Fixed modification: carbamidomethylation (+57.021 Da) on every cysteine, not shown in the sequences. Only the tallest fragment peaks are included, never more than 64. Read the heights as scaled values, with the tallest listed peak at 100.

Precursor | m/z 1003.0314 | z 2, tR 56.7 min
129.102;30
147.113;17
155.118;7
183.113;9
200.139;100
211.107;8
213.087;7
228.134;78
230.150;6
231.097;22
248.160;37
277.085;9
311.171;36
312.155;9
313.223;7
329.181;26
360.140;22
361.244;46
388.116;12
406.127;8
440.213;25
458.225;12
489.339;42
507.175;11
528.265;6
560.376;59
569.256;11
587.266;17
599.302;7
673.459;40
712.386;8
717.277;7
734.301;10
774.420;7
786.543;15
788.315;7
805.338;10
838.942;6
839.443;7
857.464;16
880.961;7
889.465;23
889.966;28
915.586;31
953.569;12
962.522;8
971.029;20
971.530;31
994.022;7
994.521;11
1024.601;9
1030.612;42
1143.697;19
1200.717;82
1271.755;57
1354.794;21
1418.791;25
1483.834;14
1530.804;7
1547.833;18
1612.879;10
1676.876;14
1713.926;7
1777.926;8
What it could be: {"NLTEEM[Oxidation]AGLDEIIAKLTK": "very high"}
PTMs: oxidation on M6 | Formula: C86H149N21O31S | Intensity explained: 95% | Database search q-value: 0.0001 | Measured neutral mass: 2004.048 Da | Residues the ladder does not order: N1-L2
Peaks accounted for: 129.102 y1-H2O+, 147.113 y1+, 200.139 a2+, 211.107 b2-NH3+, 213.087 int TE-H2O, 228.134 b2+, 230.150 y2-H2O+, 231.097 int TE, 248.160 y2+, 277.085 int EM[Oxidation], 311.171 b3-H2O+, 312.155 b3-NH3+, 313.223 int IAK, 329.181 b3+, 360.140 int TEE, 361.244 y3+, 388.116 int EEM[Oxidation]-H2O, 406.127 int EEM[Oxidation], 440.213 b4-H2O+, 458.225 b4+, 489.339 y4+, 507.175 int TEEM[Oxidation], 560.376 y5+, 569.256 b5-H2O+, 587.266 b5+, 673.459 y6+, 717.277 b6-NH3+, 734.301 b6+, 774.420 y14++, 786.543 y7+, 788.315 b7-NH3+, 805.338 b7+, 838.942 y15++, 839.443 y15++ iso1, 857.464 y16-CH4SO++, 889.465 y16++, 889.966 y16++ iso1, 915.586 y8+, 971.029 precursor-CH4SO++, 971.530 precursor-CH4SO++ iso1, 994.022 precursor-H2O++, 994.521 precursor-NH3++, 1030.612 y9+, 1143.697 y10+, 1200.717 y11+, 1271.755 y12+, 1354.794 y13-CH4SO+, 1418.791 y13+, 1483.834 y14-CH4SO+, 1530.804 y14-NH3+, 1547.833 y14+, 1612.879 y15-CH4SO+, 1676.876 y15+, 1713.926 y16-CH4SO+, 1777.926 y16+

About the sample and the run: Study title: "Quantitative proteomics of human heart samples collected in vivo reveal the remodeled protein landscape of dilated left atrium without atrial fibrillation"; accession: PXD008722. The sample originates from Homo sapiens. Conditions of this sample: material: right atrium biopsy; clinical group: mitral valve regurgitation; fraction: 4. Enzymatic digestion was performed using trypsin. Spectra were recorded on Q Exactive using HCD fragmentation.